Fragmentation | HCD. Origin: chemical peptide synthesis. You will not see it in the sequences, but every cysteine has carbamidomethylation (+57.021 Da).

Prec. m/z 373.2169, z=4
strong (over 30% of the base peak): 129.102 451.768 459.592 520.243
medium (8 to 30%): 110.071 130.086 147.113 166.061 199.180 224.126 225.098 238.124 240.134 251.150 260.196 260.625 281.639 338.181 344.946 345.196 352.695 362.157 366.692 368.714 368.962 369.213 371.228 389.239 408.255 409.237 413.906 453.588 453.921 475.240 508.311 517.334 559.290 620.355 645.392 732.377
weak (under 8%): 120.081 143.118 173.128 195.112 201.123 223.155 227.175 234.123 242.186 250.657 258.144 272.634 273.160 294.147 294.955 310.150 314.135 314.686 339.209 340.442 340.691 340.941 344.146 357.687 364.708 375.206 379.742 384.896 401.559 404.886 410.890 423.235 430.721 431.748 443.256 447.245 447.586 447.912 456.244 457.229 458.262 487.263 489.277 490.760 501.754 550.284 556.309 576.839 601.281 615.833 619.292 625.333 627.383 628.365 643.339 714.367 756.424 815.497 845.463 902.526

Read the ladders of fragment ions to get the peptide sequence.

A precursor at m/z 373.2169 with charge 4+ means a neutral mass of 1488.838 Da.

Take water plus a proton (19.018) as the start and read the y series from the C-terminus:
y1 147.113: +128.095 = K
y2 260.196: +113.083 = L/I
y3 389.239: +129.043 = E
y4 517.334: +128.095 = K
y5 645.392: +128.058 = Q
y7 815.497: +170.105 = perhaps A + V, or G + L/I (order unknown)
y8 902.526: +87.029 = S
Remaining mass between the last y ion and MH+: 587.32 = a stretch that the mass alone does not identify

b ladder from the N-terminus, baseline proton = 1.007:
b2 251.150: +250.143 = perhaps H + L/I (order unknown)
b3 338.181: +87.031 = S
b4 475.240: +137.059 = H
b 732.377: +257.137 = perhaps E + K, or R + T (order unknown)
b 845.463: +113.086 = L/I

The complement of y 902.526 lies 113.09 from b 475.240: L/I
The complement of y 815.497 lies 57.02 from b 732.377: G

So far the sequence reads [250.143]SHLSGLQKELK, with masses in place of the unread parts. Read L as L or I.

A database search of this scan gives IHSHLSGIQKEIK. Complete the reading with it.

Gap 250.143 -> IH (250.143)
The peptide's calculated mass is 1488.841 Da.

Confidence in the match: very strong
What each peak is: 147.113 (y1); 260.196 (y2); 389.239 (y3); 517.334 (y4); 645.392 (y5); 379.742 (y6++); 815.497 (y7); 408.255 (y7++); 902.526 (y8); 451.768 (y8++); 508.311 (y9++); 339.209 (y9+++); 576.839 (y10++); 384.896 (y10+++); 620.355 (y11++); 413.906 (y11+++); 459.592 (y12+++); 344.946 (y12++++); 251.150 (b2); 338.181 (b3); 475.240 (b4); 238.124 (b4++); 732.377 (b7); 366.692 (b7++); 845.463 (b8); 423.235 (b8++); 487.263 (b9++); 615.833 (b11++); 410.890 (b11+++); 129.102 (y1-H2O); 130.086 (y1-NH3); 242.186 (y2-H2O); 371.228 (y3-H2O); 250.657 (y4-NH3++); 627.383 (y5-H2O); 628.365 (y5-NH3); 314.686 (y5-NH3++); 443.256 (y8-NH3++); 457.229 (b4-H2O); 714.367 (b7-H2O); 357.687 (b7-H2O++); 223.155 (a2); 447.245 (a4); 368.714 (p-H2O++++); 368.962 (p-NH3++++); 173.128 (internal LS-CO); 201.123 (internal LS); 225.098 (internal HS); 240.134 (internal KE-H2O); 258.144 (internal KE); 344.146 (internal HSH-H2O); 362.157 (internal HSH); 110.071 (Imm-H); 345.196 (y12++++ isotope); 369.213 (p-NH3++++ isotope)